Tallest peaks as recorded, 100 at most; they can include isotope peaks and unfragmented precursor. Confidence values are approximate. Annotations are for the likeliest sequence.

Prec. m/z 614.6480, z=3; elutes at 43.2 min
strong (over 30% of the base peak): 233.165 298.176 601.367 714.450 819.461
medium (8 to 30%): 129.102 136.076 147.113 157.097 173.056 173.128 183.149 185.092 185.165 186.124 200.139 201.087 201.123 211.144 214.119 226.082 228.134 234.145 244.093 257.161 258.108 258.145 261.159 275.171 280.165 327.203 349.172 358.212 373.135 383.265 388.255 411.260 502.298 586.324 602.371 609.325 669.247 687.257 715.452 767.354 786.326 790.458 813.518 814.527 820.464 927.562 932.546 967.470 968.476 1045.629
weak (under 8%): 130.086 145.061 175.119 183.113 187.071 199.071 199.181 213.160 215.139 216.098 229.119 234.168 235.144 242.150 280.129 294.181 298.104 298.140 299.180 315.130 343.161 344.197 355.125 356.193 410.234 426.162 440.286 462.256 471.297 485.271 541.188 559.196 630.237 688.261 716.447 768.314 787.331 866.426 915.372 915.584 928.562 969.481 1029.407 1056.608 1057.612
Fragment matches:
y1	147.113
y2	275.171
y3	388.255
y4	502.298
y5	601.367
y6	714.450
y7	813.518
y8	927.562
y9	1056.608
b2	145.061
b3	216.098
b8	687.257
b9	786.326
b10	915.372
b11	1029.407
y1-H2O	129.102
y1-NH3	130.086
y2-H2O	257.161
y2-NH3	258.145
y4-NH3	485.271
b8-H2O	669.247
b9-H2O	768.314
int. GAE	258.108
int. S[Dehydrated]EV-H2O	280.129
int. S[Dehydrated]EV	298.140
int. GAEG	315.130
int. NVI	327.203
int. VEN	343.161
int. NLQ	356.193
int. IVNL	440.286
y5 iso1	602.371
b8 iso1	688.261
y6 iso1	715.452
b9 iso1	787.331
y7 iso1	814.527
y8 iso1	928.562
y9 iso1	1057.612
Peptide candidates:
#1 SGAEGSS[Dehydrated]EVENVIVNLQK (very low)
#2 SGAEGS[Dehydrated]SEVENVIVNLQK (very low)
#3 SGAE[Dehydrated]GSSEVENVIVNLQK (very low)
#4 SGAEGSSE[Dehydrated]VENVIVNLQK (very low)
The site of the modification is ambiguous.
Source protein: Prepilin-type N-terminal cleavage/methylation domain-containing protein (Cthe_1104, A3DEF7) | Protein positions: 74-91 | Taxon: Acetivibrio thermocellus | Precursor neutral mass: 1840.922 Da

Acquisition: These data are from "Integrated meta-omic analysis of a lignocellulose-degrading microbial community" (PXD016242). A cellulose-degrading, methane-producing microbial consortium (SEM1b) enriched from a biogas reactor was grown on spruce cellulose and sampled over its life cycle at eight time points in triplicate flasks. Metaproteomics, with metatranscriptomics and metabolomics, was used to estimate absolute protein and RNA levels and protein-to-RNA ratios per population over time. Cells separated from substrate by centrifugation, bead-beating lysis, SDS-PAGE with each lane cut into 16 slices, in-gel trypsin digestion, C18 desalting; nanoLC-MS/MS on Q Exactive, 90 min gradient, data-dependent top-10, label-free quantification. Conditions of this sample: organism: SEM1b microbial consortium (Ruminiclostridium thermocellum, Coprothermobacter proteolyticus, Methanothermobacter thermautotrophicus and others); material: cells from culture; medium: spruce cellulose medium; time: 13 h. The protease used was trypsin. Run on Q Exactive, fragmented with HCD.